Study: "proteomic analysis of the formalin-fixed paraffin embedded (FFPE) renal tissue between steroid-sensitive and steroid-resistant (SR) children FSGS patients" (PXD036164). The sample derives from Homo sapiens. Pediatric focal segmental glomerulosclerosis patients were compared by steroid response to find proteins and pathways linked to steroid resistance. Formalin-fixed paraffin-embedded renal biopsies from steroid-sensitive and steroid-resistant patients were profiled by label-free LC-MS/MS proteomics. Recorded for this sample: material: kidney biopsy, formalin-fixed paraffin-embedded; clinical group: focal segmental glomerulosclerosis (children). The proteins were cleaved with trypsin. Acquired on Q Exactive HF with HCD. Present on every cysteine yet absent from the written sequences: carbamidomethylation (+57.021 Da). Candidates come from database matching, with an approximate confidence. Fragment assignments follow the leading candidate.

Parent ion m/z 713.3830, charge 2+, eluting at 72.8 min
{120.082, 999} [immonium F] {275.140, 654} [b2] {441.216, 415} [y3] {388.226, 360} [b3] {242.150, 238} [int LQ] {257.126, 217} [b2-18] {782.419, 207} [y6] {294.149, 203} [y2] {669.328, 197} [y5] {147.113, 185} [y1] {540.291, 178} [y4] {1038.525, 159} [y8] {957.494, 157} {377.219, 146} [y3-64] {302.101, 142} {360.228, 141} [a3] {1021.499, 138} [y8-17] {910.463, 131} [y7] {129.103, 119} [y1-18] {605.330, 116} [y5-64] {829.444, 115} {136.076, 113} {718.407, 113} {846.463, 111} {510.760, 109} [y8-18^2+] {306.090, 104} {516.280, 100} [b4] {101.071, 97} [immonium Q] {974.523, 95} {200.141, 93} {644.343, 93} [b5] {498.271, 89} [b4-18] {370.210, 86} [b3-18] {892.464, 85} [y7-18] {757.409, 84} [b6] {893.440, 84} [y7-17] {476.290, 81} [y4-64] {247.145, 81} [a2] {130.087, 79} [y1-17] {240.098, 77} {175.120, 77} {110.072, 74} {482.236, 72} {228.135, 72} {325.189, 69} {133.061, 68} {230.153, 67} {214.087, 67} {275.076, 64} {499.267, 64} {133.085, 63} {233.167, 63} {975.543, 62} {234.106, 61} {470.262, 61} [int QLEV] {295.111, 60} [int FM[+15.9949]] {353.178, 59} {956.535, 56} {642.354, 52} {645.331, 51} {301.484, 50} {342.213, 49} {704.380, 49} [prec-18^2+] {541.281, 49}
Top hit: [+27.9949]-VFLQQLEVFM[+15.9949]K
How sure: 90%
Modifications: formylation on the N-terminus and oxidation on M10; Theoretical neutral mass: 1424.7374 Da; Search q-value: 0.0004; Order taken from the database: V1-F2